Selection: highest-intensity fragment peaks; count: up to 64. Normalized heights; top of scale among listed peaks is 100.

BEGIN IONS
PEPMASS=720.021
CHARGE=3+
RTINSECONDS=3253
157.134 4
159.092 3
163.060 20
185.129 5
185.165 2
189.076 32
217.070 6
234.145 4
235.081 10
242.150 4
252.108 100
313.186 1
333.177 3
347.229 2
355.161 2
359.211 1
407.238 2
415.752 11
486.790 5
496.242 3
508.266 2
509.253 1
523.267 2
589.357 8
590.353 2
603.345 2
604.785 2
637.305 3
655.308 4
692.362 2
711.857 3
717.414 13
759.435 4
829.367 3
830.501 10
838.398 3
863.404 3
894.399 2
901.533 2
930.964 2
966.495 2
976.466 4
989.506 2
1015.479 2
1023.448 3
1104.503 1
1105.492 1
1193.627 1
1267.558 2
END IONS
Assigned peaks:
  333.18 y3 +GEK
  496.24 y4 +Y
  829.37 y7 +DAF
  1104.50 y9 +QF
  1267.56 y10 +Y
  1015.48 y16²⁺
Rank 1: KYQETLKYQFDAFYGEK [fairly high, 90%]
Modifications: none
Molecular formula: C102H144N22O30
Bond coverage: 6 of 16
Protein match: Kinesin-like protein KIF22 (Kif22, Q3V300)
Protein positions: 76-92
Taxon: Mus musculus
Stretches of unproven order: Y2-K7, Q9-F10, D11-F13, G15-K17

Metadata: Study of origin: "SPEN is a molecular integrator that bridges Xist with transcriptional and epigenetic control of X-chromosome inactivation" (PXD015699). The sample was taken from Mus musculus. Enzymatic digestion was performed using trypsin. Recorded with HCD fragmentation (instrument: Q Exactive HF-X).